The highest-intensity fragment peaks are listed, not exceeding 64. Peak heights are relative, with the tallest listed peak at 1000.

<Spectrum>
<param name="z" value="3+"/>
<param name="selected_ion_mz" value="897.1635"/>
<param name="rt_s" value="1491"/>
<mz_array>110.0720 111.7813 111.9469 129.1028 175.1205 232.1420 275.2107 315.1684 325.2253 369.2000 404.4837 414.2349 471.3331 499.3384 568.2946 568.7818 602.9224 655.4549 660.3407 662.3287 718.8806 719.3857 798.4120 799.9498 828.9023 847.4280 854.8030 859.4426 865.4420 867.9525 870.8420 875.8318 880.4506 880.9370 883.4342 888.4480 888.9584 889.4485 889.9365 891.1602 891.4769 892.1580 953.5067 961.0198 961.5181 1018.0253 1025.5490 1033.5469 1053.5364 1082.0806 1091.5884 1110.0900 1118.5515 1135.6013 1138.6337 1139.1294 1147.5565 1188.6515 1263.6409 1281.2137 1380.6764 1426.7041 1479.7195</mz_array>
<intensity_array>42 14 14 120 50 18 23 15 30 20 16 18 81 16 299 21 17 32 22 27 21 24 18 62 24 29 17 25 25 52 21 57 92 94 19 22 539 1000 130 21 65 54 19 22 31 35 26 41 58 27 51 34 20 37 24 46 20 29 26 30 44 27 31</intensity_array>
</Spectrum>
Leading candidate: no peptide assigned
Measured neutral mass: 2688.469 Da

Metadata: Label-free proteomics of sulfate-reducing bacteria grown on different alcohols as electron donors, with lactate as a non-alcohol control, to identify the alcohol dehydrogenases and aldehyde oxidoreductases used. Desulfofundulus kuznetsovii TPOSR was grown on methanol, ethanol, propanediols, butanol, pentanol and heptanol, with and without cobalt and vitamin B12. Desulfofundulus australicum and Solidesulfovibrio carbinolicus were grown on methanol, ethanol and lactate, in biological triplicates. Sample conditions: material: cells; genotype: wild type; treatment: electron donor: ethanol; dose: 20 mM; medium: sulfate basal medium with cobalt and vitamin B12; time: mid-exponential phase. Digested with trypsin. The spectra come from Orbitrap Exploris 480, and fragmentation was by HCD.